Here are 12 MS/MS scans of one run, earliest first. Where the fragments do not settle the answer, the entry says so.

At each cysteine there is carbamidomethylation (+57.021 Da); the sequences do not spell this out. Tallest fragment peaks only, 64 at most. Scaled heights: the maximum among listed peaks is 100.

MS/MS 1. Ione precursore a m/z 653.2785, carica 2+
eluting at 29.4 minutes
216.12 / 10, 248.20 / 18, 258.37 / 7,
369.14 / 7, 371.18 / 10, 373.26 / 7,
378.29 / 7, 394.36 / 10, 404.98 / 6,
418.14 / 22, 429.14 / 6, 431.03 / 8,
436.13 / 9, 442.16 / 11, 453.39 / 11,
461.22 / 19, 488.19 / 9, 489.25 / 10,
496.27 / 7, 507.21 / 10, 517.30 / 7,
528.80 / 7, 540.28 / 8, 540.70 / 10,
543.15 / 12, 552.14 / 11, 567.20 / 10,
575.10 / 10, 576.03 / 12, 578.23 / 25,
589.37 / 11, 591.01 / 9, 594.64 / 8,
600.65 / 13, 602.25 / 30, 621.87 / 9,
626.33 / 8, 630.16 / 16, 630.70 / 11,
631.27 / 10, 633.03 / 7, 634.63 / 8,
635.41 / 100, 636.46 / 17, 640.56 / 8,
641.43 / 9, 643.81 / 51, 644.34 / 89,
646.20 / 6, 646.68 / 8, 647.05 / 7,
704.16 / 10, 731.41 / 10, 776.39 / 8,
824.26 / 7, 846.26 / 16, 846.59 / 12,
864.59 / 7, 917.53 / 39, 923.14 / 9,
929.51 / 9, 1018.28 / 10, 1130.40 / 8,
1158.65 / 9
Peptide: SDGEADEGGEALR
Certainty: 0.99
Close rivals: none found
Formula: C50H80N16O25
Taxon: Prymnesium parvum
Ions assigned:
371.18,b4-H2O
442.16,b5-H2O
488.19,y4
552.14,y11(2+)
575.10,b6
602.25,y6
644.34,parent-H2O(2+)
704.16,b7
731.41,y7
846.26,y8
917.53,y9
1018.28,b11

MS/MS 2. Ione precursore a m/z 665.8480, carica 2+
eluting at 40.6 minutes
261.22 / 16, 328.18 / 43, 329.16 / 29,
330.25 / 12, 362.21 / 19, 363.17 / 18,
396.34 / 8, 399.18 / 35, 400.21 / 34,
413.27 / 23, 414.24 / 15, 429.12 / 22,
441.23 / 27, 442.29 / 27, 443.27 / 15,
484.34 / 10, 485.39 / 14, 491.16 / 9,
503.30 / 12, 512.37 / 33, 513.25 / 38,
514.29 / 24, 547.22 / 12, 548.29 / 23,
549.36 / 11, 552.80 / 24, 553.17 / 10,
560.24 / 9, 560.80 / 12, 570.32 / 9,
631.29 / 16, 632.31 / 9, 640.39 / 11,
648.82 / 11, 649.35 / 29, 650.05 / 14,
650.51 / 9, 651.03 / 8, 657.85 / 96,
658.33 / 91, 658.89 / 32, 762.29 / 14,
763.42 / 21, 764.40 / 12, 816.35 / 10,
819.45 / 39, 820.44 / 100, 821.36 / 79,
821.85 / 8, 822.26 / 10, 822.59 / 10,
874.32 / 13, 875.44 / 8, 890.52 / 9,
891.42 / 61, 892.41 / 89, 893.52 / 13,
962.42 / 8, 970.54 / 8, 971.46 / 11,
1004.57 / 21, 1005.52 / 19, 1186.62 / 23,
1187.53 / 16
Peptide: LDVIAGNTGQTNK
Certainty: 0.90
Close rivals: none found
Formula: C55H95N17O21
Taxon: Prymnesium parvum
Ions assigned:
261.22,y2
328.18,b3
362.21,y3
413.27,a4
441.23,b4
484.34,a5
512.37,b5
547.22,y5
631.29,y6-NH3
762.29,y7
819.45,y8
890.52,y9

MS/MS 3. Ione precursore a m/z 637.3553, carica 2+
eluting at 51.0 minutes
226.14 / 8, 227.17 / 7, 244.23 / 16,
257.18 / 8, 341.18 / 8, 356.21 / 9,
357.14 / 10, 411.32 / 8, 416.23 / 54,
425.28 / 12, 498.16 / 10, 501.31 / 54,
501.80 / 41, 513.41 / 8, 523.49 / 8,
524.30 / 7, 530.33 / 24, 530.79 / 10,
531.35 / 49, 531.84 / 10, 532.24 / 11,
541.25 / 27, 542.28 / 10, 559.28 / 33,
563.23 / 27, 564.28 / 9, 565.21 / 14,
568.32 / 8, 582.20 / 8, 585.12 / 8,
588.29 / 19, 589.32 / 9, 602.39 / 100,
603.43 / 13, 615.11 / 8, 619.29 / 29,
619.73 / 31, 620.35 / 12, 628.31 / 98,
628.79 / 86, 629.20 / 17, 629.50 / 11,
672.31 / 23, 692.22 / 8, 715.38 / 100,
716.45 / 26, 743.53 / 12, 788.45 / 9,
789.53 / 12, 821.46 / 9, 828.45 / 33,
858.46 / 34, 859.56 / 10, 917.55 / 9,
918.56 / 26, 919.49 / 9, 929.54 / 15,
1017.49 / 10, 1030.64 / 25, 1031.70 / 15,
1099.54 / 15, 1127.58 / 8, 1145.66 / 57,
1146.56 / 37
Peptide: KDTTILADQLR
Certainty: 0.99
Close rivals: none found
Formula: C54H96N16O19
Taxon: Prymnesium parvum
Ions assigned:
226.14,b2-H2O
244.23,b2
416.23,y3
513.41,y4-H2O
531.35,y4
559.28,b5
602.39,y5
603.43,y5 isotope
628.31,parent-H2O(2+)
672.31,b6
715.38,y6
716.45,y6 isotope
743.53,b7
828.45,y7
858.46,b8
859.56,b8 isotope
929.54,y8
1030.64,y9
1031.70,y9 isotope
1099.54,b10
1127.58,y10-H2O
1145.66,y10
1146.56,y10 isotope

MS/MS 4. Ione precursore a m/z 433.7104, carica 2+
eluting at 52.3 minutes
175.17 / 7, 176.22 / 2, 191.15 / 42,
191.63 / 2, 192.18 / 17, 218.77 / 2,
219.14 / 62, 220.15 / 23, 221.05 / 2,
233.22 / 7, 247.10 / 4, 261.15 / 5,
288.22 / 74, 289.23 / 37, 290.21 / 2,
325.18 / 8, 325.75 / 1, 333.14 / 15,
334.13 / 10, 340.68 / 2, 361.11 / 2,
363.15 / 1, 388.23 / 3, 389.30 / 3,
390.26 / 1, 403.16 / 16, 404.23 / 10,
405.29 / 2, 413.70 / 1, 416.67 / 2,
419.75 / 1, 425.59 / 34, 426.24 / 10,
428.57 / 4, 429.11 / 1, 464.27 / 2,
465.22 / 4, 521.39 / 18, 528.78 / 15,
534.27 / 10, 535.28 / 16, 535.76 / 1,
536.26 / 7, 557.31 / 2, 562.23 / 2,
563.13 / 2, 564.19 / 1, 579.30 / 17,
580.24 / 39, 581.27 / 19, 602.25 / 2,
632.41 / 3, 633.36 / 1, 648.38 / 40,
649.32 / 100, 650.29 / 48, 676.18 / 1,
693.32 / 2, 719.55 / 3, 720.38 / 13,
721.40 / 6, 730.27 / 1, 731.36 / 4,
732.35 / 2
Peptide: FANMDIR
Certainty: 0.99
Close rivals: none found
Formula: C37H59N11O11S
Taxon: Prymnesium parvum
Ions assigned:
175.17,y1
191.15,a2
219.14,b2
288.22,y2
333.14,b3
403.16,y3
534.27,y4
562.23,b5-NH3
579.30,b5
648.38,y5

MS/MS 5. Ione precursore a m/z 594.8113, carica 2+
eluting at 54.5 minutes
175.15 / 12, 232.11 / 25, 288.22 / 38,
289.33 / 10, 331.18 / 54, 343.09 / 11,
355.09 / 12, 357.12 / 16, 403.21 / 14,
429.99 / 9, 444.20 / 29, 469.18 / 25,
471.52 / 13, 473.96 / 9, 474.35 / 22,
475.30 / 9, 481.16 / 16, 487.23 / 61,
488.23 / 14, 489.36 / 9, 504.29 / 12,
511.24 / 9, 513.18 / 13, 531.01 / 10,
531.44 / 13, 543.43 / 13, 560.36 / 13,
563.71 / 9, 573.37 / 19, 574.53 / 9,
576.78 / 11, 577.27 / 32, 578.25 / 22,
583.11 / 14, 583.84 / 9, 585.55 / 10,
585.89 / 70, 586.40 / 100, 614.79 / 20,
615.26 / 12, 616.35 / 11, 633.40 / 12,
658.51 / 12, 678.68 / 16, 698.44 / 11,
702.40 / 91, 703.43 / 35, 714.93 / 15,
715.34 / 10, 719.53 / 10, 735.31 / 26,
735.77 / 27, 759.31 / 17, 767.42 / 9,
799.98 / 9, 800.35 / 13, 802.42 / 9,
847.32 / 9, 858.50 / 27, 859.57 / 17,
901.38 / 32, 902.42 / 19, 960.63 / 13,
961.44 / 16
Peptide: IDNSTDVLVGR
Certainty: 0.99
Close rivals: none found
Formula: C49H85N15O19
Taxon: Prymnesium parvum
Ions assigned:
175.15,y1
232.11,y2
331.18,y3
343.09,b3
429.99,b4
444.20,y4
513.18,b5-H2O
543.43,y5
585.89,parent-H2O(2+)
658.51,y6
759.31,y7
858.50,b8
859.57,b8 isotope
960.63,y9

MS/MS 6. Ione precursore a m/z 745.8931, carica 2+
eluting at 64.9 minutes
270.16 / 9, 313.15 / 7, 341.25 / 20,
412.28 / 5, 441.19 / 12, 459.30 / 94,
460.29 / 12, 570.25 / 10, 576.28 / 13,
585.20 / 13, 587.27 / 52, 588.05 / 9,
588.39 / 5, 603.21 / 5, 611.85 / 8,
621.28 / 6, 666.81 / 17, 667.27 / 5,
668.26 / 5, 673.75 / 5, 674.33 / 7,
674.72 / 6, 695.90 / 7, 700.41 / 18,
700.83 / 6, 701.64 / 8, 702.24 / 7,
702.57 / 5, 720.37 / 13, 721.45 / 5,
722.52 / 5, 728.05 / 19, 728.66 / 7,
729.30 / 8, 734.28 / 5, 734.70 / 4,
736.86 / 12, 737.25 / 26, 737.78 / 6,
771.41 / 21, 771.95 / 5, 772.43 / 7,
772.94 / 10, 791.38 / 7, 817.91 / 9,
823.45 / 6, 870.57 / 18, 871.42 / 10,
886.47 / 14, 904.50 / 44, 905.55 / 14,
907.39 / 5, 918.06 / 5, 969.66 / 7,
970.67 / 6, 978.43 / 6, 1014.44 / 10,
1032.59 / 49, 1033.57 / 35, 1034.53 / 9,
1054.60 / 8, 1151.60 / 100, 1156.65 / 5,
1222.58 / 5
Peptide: ATYGEVVALQPTNK
Certainty: 0.90
Close rivals: none found
Formula: C66H107N17O22
Taxon: Prymnesium parvum
Ions assigned:
441.19,y4-H2O
459.30,y4
460.29,y4 isotope
570.25,y5-NH3
587.27,y5
603.21,b6-H2O
621.28,b6
700.41,y6
720.37,b7
721.45,b7 isotope
737.25,parent-H2O(2+)
771.41,y7
791.38,b8
870.57,y8
871.42,y8 isotope
886.47,b9-H2O
904.50,b9
905.55,b9 isotope
969.66,y9
1032.59,b10
1033.57,b10 isotope

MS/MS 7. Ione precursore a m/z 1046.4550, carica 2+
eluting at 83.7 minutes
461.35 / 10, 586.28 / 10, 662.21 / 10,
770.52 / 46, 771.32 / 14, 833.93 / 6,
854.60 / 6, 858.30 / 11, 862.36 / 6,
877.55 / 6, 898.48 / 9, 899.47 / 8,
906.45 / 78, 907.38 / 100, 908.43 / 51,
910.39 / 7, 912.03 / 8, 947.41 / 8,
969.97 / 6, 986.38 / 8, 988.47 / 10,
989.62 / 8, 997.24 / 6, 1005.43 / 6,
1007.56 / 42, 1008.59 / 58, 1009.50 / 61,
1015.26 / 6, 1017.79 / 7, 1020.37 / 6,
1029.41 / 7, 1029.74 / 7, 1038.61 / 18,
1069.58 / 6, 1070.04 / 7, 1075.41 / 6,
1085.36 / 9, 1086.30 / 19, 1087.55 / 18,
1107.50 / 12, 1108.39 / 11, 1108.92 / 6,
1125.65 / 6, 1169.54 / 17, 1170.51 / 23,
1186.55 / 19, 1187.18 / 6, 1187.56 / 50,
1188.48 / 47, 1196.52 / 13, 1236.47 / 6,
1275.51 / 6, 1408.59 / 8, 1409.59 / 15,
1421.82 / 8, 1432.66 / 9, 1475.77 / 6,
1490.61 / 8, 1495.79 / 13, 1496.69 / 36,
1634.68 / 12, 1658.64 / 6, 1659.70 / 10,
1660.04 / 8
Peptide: AEAYYSGDEVTPFSDGEVR
Certainty: 0.60
Close rivals: none found
Ions assigned:
662.21,y6
906.45,y8
986.38,b9
1007.56,y9
1085.36,b10
1186.55,b11

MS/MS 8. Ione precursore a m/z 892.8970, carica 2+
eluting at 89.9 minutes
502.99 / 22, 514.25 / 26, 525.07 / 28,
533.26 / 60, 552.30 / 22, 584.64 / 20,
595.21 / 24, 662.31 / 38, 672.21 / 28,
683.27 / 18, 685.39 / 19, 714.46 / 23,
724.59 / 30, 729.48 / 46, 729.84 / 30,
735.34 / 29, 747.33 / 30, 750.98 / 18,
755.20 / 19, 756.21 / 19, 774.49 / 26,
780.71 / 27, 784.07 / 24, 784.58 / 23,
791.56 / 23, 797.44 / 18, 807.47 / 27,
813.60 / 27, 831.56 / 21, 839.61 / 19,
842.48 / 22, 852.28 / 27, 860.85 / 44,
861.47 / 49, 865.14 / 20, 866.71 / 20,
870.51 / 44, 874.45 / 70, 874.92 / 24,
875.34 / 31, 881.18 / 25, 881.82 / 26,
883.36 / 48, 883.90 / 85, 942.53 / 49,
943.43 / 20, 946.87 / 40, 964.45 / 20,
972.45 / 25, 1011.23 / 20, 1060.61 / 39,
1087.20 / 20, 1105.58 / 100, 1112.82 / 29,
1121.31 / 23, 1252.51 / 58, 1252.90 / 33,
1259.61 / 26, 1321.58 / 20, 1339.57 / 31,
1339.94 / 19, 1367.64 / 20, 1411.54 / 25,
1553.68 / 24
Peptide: VGTCDM(ox)PFSQLSVDGR
Certainty: 0.99
Close rivals: none found
Formula: C73H117N21O27S2
Taxon: Prymnesium parvum
Ions assigned:
533.26,y5 or b5
662.31,b6-H2O
774.49,y7
861.47,y8
883.90,parent-H2O(2+)
1105.58,y10
1252.51,b11 or y11
1321.58,b12-H2O
1339.57,b12
1367.64,y12
1553.68,b14

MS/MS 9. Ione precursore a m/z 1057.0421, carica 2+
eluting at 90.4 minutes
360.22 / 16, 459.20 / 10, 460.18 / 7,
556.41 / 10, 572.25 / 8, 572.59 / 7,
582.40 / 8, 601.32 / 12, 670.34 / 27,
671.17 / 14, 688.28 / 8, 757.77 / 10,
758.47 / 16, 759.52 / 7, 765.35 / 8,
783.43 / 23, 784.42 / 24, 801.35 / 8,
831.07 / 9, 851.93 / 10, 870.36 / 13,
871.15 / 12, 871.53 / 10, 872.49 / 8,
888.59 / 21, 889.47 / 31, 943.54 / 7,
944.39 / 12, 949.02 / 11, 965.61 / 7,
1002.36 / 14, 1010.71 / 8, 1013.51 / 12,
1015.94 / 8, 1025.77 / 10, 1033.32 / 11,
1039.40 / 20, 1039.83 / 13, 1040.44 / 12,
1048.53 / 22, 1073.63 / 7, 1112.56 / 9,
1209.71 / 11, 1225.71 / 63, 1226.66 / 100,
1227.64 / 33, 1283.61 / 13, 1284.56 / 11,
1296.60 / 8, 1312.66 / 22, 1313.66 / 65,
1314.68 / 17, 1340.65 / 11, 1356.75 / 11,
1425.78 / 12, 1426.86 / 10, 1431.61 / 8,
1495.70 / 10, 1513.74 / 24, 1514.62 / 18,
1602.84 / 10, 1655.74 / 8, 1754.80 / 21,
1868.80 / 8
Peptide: DSTLALSLSPANGQGEIVNAR
Certainty: 0.99
Close rivals: none found
Formula: C88H149N27O33
Taxon: Prymnesium parvum
Ions assigned:
360.22,y3
459.20,y4
572.25,y5
601.32,b6
670.34,b7-H2O
671.17,b7-H2O isotope
688.28,b7
758.47,y7
759.52,y7 isotope
783.43,b8-H2O
784.42,b8-NH3
801.35,b8
888.59,b9
943.54,y9
1209.71,b13-H2O
1225.71,y12
1312.66,y13
1425.78,y14
1426.86,y14 isotope
1495.70,y15-NH3
1513.74,a16

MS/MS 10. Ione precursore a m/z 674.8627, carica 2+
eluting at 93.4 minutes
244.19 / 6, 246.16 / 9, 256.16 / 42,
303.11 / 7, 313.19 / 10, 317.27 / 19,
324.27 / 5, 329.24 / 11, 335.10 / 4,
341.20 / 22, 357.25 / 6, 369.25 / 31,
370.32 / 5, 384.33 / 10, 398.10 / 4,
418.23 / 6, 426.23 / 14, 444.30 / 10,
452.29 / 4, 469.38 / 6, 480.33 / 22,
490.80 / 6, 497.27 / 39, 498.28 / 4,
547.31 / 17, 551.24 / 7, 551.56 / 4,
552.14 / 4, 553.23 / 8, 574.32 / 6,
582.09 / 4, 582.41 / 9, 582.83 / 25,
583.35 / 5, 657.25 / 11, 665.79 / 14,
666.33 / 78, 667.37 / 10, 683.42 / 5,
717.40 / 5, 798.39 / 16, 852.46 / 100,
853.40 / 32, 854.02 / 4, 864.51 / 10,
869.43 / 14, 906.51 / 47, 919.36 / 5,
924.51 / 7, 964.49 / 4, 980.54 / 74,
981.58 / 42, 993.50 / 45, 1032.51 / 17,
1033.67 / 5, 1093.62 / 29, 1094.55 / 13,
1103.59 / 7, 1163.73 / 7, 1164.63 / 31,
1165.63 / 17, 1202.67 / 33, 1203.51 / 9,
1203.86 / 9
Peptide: AIALQWDAYAVK
Certainty: 0.99
Close rivals: none found
Formula: C64H97N15O17
Taxon: Prymnesium parvum
Ions assigned:
246.16,y2
256.16,b3
317.27,y3
341.20,a4
369.25,b4
370.32,b4 isotope
469.38,a5
480.33,y4 or b5-NH3
490.80,y8(2+)
497.27,b5
498.28,b5 isotope
547.31,y9(2+)
551.24,y5
582.83,y10(2+)
665.79,parent-H2O(2+)
666.33,y6
667.37,y6 isotope
683.42,b6
798.39,b7
852.46,y7
853.40,y7 isotope
869.43,b8
980.54,y8
981.58,y8 isotope
1032.51,b9
1033.67,b9 isotope
1093.62,y9
1094.55,y9 isotope
1103.59,b10
1164.63,y10
1165.63,y10 isotope
1202.67,b11
1203.51,b11 isotope

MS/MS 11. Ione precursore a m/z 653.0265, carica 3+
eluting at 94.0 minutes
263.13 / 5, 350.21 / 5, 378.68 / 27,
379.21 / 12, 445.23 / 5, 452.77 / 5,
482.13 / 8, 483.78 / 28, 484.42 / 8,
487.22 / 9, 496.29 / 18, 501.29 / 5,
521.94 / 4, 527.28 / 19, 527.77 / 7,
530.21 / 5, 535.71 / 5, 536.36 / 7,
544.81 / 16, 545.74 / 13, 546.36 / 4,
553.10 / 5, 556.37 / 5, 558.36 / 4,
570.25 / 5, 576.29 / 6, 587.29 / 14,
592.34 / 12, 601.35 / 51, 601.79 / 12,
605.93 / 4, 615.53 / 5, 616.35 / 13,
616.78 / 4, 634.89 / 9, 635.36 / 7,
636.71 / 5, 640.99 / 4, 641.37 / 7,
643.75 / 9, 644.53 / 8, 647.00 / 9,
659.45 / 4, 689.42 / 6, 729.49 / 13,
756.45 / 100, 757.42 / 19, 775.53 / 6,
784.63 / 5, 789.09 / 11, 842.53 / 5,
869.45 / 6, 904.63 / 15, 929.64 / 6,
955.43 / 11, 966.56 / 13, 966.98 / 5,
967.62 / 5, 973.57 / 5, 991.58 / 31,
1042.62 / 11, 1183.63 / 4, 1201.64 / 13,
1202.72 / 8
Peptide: VASHPIGLESPLPEELLR
Certainty: 0.90
Close rivals: none found
Formula: C88H145N23O27
Taxon: Prymnesium parvum
Ions assigned:
378.68,y6(2+)
452.77,b9(2+)
483.78,y8(2+)
487.22,b10-H2O(2+)
496.29,b10(2+)
527.28,y9(2+)
530.21,y4
544.81,b11(2+)
587.29,b6-H2O
601.35,b12(2+)
659.45,y5
756.45,y6
775.53,b8
869.45,y7
904.63,b9
929.64,y17(2+)
966.56,y8
973.57,b10-H2O
991.58,b10
1183.63,b12-H2O
1201.64,b12
1202.72,b12 isotope

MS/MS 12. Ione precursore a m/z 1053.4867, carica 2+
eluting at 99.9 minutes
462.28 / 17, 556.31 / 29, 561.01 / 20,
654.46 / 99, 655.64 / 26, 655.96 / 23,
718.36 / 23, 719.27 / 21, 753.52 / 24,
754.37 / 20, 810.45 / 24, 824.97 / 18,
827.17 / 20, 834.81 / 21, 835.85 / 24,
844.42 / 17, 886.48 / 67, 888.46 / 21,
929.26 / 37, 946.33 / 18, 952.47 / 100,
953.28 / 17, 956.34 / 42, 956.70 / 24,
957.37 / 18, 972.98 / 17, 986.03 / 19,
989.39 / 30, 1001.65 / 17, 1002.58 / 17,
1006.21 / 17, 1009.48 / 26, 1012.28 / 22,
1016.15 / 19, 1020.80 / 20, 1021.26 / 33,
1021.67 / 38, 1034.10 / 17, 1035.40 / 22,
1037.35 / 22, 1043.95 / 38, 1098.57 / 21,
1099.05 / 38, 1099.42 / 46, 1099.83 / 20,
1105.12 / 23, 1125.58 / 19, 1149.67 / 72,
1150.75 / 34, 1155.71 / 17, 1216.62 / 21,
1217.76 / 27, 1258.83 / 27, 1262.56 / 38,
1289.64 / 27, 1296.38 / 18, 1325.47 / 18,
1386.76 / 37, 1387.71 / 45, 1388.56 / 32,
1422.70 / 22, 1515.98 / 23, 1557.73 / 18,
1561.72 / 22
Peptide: TLQVQNCYFPM(ox)FVSEAR
Certainty: 0.90
Close rivals: none found
Formula: C93H140N24O28S2
Taxon: Prymnesium parvum
Ions assigned:
462.28,y4
561.01,y5
827.17,b7-NH3
844.42,b7
946.33,y15(2+)
952.47,y8
953.28,y8 isotope
989.39,b8-H2O
1099.42,y9
1262.56,y10
1422.70,y11

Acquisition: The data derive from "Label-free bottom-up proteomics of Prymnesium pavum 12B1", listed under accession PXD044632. The sample material stems from Prymnesium parvum. Recorded for this sample: strain: 12B1; material: lyophilized cell pellet; extract: tryptic peptides (urea/SDS lysate). Enzyme: trypsin. Run on Orbitrap Fusion, fragmented with CID. Fragment masses are of low resolution, good to about 0.5 m/z.